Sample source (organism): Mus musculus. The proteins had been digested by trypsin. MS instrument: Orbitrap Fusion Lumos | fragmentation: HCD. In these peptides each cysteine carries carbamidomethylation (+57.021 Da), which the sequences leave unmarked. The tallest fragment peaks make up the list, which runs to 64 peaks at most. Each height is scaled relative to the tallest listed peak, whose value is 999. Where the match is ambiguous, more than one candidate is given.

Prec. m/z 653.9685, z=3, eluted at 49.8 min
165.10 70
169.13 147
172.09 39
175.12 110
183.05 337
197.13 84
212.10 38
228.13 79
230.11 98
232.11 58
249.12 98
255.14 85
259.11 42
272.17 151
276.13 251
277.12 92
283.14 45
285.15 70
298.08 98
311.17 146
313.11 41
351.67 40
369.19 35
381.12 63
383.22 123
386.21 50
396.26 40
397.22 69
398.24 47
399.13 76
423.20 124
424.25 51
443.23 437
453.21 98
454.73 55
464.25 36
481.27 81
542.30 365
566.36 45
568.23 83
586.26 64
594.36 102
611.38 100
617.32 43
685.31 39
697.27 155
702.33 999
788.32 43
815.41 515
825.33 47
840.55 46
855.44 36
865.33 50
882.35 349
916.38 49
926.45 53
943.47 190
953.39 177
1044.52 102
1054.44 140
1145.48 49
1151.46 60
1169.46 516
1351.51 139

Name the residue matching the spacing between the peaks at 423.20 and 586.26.
The gap equals 163.06 and corresponds to tyrosine (Y), which has a residue mass of 163.06.

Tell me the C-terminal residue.
R (arginine).

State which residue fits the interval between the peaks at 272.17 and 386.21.
That is a gap of 114.04, so it matches asparagine (N) (residue mass 114.04).

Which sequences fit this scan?
FQFYN[Deamidated]SQTQICVGNPR
Est. probability: 85%
Not ruled out: FQFYNSQ[Deamidated]TQICVGNPR 10%

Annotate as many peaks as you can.
175.12 -> y1 +R, 272.17 -> y2 +P, 386.21 -> y3 +N, 443.23 -> y4 +G, 542.30 -> y5 +V, 702.33 -> y6 +C, 351.67 -> y6++, 815.41 -> y7 +I, 943.47 -> y8 +Q, 1044.52 -> y9 +T, 276.13 -> b2 +FQ, 423.20 -> b3 +F, 586.26 -> b4 +Y, 788.32 -> b6 +N[Deamidated]S, 916.38 -> b7 +Q, 1145.48 -> b9 +TQ, 255.14 -> y2-NH3, 369.19 -> y3-NH3, 685.31 -> y6-NH3, 926.45 -> y8-NH3, 259.11 -> b2-NH3, 212.10 -> int(NP), 230.11 -> int(QT)

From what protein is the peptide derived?
Cathepsin G (Ctsg, P28293), residues 176 to 191.

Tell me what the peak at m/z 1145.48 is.
Peak at m/z 1145.48, assigned b9: the first 9 residues (FQFYNSQTQ), charge 1+.